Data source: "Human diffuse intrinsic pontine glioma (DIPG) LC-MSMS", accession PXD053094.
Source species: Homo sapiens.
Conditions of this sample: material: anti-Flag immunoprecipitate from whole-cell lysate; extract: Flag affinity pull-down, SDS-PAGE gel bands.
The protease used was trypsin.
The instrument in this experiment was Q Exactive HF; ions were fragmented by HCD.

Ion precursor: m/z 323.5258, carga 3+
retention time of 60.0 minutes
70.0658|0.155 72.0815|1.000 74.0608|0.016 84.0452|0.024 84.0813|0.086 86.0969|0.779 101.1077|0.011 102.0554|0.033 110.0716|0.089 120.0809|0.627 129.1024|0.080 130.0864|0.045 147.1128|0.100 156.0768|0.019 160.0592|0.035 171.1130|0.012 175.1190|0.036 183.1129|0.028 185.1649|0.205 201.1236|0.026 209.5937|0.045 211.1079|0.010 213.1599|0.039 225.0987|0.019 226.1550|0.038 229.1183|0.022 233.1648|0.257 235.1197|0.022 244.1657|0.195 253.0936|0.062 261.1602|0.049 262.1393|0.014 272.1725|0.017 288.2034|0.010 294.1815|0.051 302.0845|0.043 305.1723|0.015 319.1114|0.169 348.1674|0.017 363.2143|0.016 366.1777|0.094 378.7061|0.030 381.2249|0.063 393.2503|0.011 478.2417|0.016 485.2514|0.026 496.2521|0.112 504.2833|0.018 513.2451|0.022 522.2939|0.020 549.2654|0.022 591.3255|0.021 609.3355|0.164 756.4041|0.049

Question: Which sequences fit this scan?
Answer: VLFLDHPK, 99%

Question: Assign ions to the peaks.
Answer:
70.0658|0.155[immonium P] 72.0815|1.000[immonium V] 74.0608|0.016[y1^2+] 84.0452|0.024[?] 84.0813|0.086[immonium K-NH3] 86.0969|0.779[immonium L/I] 101.1077|0.011[immonium K] 102.0554|0.033[?] 110.0716|0.089[immonium H] 120.0809|0.627[immonium F] 129.1024|0.080[y1-H2O] 130.0864|0.045[y1-NH3] 147.1128|0.100[y1] 156.0768|0.019[?] 160.0592|0.035[?] 171.1130|0.012[?] 175.1190|0.036[?] 183.1129|0.028[?] 185.1649|0.205[a2] 201.1236|0.026[internal LD-CO] 209.5937|0.045[?] 211.1079|0.010[?] 213.1599|0.039[b2] 225.0987|0.019[internal DH-CO] 226.1550|0.038[y2-H2O] 229.1183|0.022[internal LD] 233.1648|0.257[internal LF-CO] 235.1197|0.022[internal HP] 244.1657|0.195[y2] 253.0936|0.062[internal DH] 261.1602|0.049[internal LF] 262.1393|0.014[?] 272.1725|0.017[?] 288.2034|0.010[?] 294.1815|0.051[?] 302.0845|0.043[?] 305.1723|0.015[y5^2+] 319.1114|0.169[?] 348.1674|0.017[?] 363.2143|0.016[y3-H2O] 366.1777|0.094[internal LDH] 378.7061|0.030[y6^2+] 381.2249|0.063[y3] 393.2503|0.011[?] 478.2417|0.016[y4-H2O] 485.2514|0.026[?] 496.2521|0.112[y4] 504.2833|0.018[?] 513.2451|0.022[internal FLDH] 522.2939|0.020[?] 549.2654|0.022[?] 591.3255|0.021[y5-H2O] 609.3355|0.164[y5] 756.4041|0.049[y6]

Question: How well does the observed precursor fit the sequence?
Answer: We calculate m/z 323.5236, so the error is +6.7 ppm.

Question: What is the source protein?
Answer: RNA exonuclease 4 (REXO4, Q9GZR2), residues 334 to 341.

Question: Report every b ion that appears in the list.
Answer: b2.

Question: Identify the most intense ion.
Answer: What appears at m/z 72.0815 is immonium V, namely the immonium ion of valine.